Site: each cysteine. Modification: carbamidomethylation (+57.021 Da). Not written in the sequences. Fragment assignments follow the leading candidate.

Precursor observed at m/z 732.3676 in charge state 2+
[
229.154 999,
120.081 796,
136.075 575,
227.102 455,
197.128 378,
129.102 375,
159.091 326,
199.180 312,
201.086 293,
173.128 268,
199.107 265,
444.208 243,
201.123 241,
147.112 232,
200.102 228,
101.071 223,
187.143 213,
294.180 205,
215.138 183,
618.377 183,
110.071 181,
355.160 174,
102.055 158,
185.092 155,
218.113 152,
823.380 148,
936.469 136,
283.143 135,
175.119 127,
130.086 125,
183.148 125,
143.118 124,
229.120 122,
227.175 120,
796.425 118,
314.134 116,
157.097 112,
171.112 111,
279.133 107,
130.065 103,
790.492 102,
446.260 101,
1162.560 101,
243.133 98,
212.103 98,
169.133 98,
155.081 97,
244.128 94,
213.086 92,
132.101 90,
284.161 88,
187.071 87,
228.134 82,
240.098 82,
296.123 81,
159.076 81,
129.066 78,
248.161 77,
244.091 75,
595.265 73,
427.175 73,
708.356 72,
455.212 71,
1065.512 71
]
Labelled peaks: 147.112 is y1 | 294.180 is y2 | 595.265 is y5 | 708.356 is y6 | 823.380 is y7 | 936.469 is y8 | 1065.512 is y9 | 1162.560 is y10 | 215.138 is b2 | 129.102 is y1-H2O | 130.086 is y1-NH3 | 197.128 is b2-H2O | 284.161 is b3-H2O | 187.143 is a2 | 296.123 is internal SPE-H2O | 314.134 is internal SPE | 455.212 is internal PEID | 102.055 is imm. E | 120.081 is imm. F
Best hit: LTSPEIDIDADFK
Chance of being right: 99%
Chemical formula: C65H102N14O24
Calculated monoisotopic mass: 1462.7191 Da
Explained intensity: 31%
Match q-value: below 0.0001
Source protein: Titin isoform X1 (ttn.2, A0AC58GHF7)
Protein positions: 27047-27059
Neutral mass: 1462.721 Da

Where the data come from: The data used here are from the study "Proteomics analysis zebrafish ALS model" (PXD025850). Sample source (organism): Danio rerio. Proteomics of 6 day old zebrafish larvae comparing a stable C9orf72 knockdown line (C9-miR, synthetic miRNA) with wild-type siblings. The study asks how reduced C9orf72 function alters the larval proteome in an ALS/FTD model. Sample conditions: material: whole larvae; time: 6 days post fertilization. Proteins were proteolysed with trypsin. Acquisition instrument: Q Exactive.